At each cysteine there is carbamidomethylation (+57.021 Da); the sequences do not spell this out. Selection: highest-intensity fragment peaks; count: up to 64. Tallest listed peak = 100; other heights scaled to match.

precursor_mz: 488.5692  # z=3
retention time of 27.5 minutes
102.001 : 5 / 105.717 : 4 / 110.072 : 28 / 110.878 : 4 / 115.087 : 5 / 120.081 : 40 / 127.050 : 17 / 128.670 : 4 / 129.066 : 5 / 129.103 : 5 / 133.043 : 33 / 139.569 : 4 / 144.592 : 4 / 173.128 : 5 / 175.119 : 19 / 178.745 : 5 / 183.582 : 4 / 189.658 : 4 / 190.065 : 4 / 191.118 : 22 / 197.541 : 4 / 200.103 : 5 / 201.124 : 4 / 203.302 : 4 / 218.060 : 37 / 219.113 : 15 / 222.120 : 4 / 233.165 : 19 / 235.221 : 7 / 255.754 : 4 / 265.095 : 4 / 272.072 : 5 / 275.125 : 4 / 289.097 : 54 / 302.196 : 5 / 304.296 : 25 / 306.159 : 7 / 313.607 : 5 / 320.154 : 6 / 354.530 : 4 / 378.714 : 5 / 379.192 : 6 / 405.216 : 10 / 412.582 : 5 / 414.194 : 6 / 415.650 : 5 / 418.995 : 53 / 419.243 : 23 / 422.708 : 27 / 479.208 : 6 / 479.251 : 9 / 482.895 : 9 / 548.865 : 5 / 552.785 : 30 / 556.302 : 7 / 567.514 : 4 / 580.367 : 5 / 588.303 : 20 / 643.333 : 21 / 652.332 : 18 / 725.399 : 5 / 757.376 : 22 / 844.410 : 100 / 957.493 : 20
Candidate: CGAAFISNSHLMR
Assignment confidence: 0.99
Modified residues: only the fixed ones
Molecular formula: C61H98N20O18S2
Calculated mass: 1462.6809 Da
Matched intensity: 69%
Bonds covered: 12 of 12
Protein: Zinc finger protein 35 (ZNF35, P13682)
Position in protein: 507-519
Species: Homo sapiens
Observed mass: 1462.686 Da
Identified fragments:
| m/z | ion |
|---|---|
| 110.072 | Imm-H |
| 120.081 | Imm-F |
| 129.066 | internal-GA |
| 133.043 | a_1 |
| 173.128 | internal-IS-CO |
| 175.119 | y_1 |
| 190.065 | a_2 |
| 191.118 | internal-AF-CO |
| 200.103 | internal-GAA |
| 201.124 | internal-IS |
| 218.060 | b_2 |
| 219.113 | internal-AF |
| 289.097 | b_3 |
| 306.159 | y_2 |
| 379.192 | y_6++ |
| 414.194 | y_7-NH3++ |
| 419.243 | y_3 |
| 422.708 | y_7++ |
| 479.251 | y_8++ |
| 482.895 | parent-NH3+++ |
| 552.785 | y_9++ |
| 556.302 | y_4 |
| 588.303 | y_10++ |
| 643.333 | y_5 |
| 652.332 | y_12++ |
| 757.376 | y_6 |
| 844.410 | y_7 |
| 957.493 | y_8 |

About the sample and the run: The biological source of the sample is Homo sapiens. Experimental condition: strain: U2OS; material: cells; method: Q Exactive HF; fraction: F6. Peptides were produced with trypsin as the protease. Dissociation method: HCD.